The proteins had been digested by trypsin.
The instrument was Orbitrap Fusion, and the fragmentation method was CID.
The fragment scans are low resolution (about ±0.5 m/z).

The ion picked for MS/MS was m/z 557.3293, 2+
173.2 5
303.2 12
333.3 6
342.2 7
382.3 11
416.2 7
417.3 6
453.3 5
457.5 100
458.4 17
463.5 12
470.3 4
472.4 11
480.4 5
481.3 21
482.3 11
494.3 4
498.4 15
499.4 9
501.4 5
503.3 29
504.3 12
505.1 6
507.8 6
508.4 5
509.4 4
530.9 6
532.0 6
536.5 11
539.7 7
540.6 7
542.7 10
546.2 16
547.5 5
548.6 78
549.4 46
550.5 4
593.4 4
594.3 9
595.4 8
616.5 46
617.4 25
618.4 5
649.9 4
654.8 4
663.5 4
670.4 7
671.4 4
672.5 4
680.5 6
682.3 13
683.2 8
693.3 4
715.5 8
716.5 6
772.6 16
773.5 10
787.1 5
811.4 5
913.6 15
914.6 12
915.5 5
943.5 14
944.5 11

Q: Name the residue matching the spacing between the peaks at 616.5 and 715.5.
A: The observed gap, 99.0, agrees with the residue mass of valine (V), 99.1.

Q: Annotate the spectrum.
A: y3 +GAR (303.2), y4 +L (416.2), y5 +S (503.3), y6 +L (616.5), y7 +V (715.5), y8 +G (772.6), y10 +GN (943.5), y10^2+ (472.4), b4 (342.2), b6 +GV (498.4), b9 +LSL (811.4), y10-H2O^2+ (463.5), b5-NH3 (382.3), b6-H2O (480.4), b6-NH3 (481.3), b7-H2O (593.4), b7-NH3 (594.3), b8-H2O (680.5), a6 (470.3), a8 (670.4), prec-H2O^2+ (548.6), y5 13C (504.3), y6 13C (617.4), y8 13C (773.5)

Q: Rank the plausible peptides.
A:
#1 VAGNGVLSLGAR [0.99]

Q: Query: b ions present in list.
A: b4, b6 and b9.

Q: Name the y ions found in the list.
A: y3, y4, y5, y6, y7, y8 and y10.

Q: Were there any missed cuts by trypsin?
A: Zero.

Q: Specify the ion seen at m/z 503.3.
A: Ion y5 is the peak at m/z 503.3: the last 5 residues (SLGAR), charge 1+.